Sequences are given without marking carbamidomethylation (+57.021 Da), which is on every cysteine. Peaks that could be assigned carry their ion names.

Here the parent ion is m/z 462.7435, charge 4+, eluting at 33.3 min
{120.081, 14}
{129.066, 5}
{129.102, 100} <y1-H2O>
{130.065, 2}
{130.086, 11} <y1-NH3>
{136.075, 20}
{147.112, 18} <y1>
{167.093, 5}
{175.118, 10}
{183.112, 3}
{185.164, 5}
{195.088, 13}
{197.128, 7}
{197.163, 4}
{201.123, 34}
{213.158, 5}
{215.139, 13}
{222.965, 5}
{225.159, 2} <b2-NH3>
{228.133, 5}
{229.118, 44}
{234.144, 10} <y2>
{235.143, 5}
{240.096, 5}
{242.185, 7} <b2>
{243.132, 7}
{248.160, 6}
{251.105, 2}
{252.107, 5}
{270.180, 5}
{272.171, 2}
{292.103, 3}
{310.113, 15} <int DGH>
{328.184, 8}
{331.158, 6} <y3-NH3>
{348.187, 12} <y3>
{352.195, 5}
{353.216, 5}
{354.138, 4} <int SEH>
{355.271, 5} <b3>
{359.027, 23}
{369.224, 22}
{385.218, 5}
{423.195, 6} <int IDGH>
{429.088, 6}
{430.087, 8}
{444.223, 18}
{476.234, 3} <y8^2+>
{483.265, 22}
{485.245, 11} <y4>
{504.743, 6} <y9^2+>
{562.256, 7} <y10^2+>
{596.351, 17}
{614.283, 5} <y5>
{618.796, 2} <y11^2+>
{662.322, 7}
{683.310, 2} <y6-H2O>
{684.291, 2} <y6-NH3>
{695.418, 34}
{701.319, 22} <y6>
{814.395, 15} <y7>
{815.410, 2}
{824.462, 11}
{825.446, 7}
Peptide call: LKLEQIDGHISEHNSK - almost certain, 99%
Modifications: none | Error: -4.8 ppm | Cleavages seen: 13 of 15 | Source protein: Structural maintenance of chromosomes protein 4 (Smc4, Q8CG47) | Protein's organism: Mus musculus | Stretches of unproven order: L1-K2, E4-Q5
Probably mixed in: VEVLNPPR [z=2] - 175.12 [y1], 229.12 [b2], 272.17 [y2], 328.18 [b3], 369.22 [y3], 483.27 [y4], 596.35 [y5], 695.42 [y6], 824.46 [y7]

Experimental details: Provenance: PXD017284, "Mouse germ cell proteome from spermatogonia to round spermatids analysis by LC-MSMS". The analysed material came from Mus musculus. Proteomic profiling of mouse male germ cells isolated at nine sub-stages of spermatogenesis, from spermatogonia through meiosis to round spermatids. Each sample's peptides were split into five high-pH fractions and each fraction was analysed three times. Recorded for this sample: material: male germ cells; fraction: fraction 2. Protein digestion was performed with trypsin. MS instrument: Q Exactive HF | fragmentation: HCD.